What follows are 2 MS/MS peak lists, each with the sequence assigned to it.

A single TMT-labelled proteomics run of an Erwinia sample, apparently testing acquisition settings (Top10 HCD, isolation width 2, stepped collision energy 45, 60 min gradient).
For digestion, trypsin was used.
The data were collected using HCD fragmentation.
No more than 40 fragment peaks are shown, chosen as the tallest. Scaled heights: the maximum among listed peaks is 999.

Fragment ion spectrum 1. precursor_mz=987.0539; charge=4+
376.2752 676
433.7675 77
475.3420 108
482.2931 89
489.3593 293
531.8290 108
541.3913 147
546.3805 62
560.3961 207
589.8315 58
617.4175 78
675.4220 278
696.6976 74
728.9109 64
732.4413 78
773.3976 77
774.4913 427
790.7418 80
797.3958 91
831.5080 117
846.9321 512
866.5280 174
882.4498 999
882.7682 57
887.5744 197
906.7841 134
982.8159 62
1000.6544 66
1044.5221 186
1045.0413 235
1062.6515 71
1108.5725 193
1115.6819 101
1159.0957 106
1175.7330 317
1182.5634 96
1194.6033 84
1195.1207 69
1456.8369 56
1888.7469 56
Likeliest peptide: [TMT6plex]-LVVPNNPVIPFIEGDGIGIDVTPAMINVVDAAVK[TMT6plex], probability 0.90
Explained peaks: {"y(1)": 376.2752, "b(9)": 1175.7330, "b(6)": 866.5280, "b(3)": 541.3913, "y(6)": 831.5080, "y(2)": 475.3420, "y(5)": 732.4413, "y(4)": 617.4175, "b(8)": 1062.6515, "y(3)": 546.3805, "y(12)": 1456.8369}

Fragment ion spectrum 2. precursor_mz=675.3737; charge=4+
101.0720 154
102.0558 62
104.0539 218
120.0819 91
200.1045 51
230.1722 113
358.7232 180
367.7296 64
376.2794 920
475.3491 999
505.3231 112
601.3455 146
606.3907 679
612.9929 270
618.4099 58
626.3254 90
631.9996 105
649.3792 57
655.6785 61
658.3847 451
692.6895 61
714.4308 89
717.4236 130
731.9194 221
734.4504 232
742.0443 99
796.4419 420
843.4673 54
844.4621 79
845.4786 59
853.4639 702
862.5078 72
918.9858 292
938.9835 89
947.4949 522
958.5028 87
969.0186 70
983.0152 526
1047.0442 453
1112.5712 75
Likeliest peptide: [TMT6plex]-EIELEDK[TMT6plex]FENMGAQMVK[TMT6plex], probability 0.99
Explained peaks: {"y(2)": 475.3491, "y(1)": 376.2794, "b(10)++": 853.4639, "y(3)": 606.3907, "b(13)++": 983.0152, "b(12)++": 947.4949, "b(14)++": 1047.0442, "b(7)++": 658.3847, "b(9)++": 796.4419, "b(11)++": 918.9858, "y(4)": 734.4504, "b(8)++": 731.9194, "Imm-M": 104.0539, "Imm-Q": 101.0720, "b(3)": 601.3455, "y(4)-NH3": 717.4236, "intact tag": 230.1722, "Imm-F": 120.0819, "b(4)": 714.4308, "b(12)-NH3++": 938.9835, "b(6)": 958.5028, "b(10)-H2O++": 844.4621, "b(15)++": 1112.5712, "y(6)": 862.5078, "y(4)++": 367.7296, "Imm-E": 102.0558, "y(6)-NH3": 845.4786, "b(7)-H2O++": 649.3792, "b(5)": 843.4673, "internal AQ": 200.1045}